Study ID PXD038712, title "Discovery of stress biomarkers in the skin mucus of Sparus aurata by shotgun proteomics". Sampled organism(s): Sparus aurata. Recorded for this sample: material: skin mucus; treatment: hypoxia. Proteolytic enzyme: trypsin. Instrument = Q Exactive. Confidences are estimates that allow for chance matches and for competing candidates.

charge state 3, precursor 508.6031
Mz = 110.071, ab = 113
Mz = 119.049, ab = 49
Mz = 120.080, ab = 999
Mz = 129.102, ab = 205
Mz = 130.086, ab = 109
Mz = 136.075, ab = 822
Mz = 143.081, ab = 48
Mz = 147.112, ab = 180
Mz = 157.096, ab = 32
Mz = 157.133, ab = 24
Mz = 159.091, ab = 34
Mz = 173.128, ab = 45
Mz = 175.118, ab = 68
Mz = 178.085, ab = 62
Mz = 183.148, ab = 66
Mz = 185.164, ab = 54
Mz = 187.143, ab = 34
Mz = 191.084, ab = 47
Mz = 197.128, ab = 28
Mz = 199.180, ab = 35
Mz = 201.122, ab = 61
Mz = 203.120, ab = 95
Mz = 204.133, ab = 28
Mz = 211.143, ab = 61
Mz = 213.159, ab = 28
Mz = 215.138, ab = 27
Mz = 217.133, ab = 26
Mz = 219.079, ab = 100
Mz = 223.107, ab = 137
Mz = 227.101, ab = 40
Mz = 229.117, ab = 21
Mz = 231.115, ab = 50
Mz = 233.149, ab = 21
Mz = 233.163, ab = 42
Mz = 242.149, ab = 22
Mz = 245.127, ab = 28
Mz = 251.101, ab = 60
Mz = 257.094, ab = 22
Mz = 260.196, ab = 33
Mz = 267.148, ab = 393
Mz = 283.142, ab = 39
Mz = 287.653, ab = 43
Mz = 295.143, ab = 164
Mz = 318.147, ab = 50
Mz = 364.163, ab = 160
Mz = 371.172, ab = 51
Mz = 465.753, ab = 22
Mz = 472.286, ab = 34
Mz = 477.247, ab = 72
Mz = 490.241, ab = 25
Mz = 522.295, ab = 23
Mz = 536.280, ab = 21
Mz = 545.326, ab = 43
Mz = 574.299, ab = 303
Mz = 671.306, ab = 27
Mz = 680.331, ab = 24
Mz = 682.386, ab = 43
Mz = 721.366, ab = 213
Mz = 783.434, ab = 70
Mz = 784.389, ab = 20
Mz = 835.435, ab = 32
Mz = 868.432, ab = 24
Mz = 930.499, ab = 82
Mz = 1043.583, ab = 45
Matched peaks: 147.11 = y1, 260.20 = y2, 187.14 = y3++, 545.33 = y5, 682.39 = y6, 783.43 = y7, 930.50 = y8, 465.75 = y8++, 1043.58 = y9, 522.30 = y9++, 251.10 = b2, 490.24 = b8++, 129.10 = y1-H2O, 130.09 = y1-NH3, 223.11 = a2, 185.16 = internal-VL-CO, 191.08 = internal-SM-CO, 201.12 = internal-DL-CO, 203.12 = internal-MV-CO, 213.16 = internal-VL, 219.08 = internal-SM, 229.12 = internal-DL, 231.12 = internal-MV, 318.15 = internal-SMV, 110.07 = Imm-H, 120.08 = Imm-F, 136.08 = Imm-Y
Top hit: YSMVLFTHGDLLK
Assignment confidence: very high, 99%
Error: +1.4 ppm
Cleavages seen: 9 of 12
Measured neutral mass: 1522.787 Da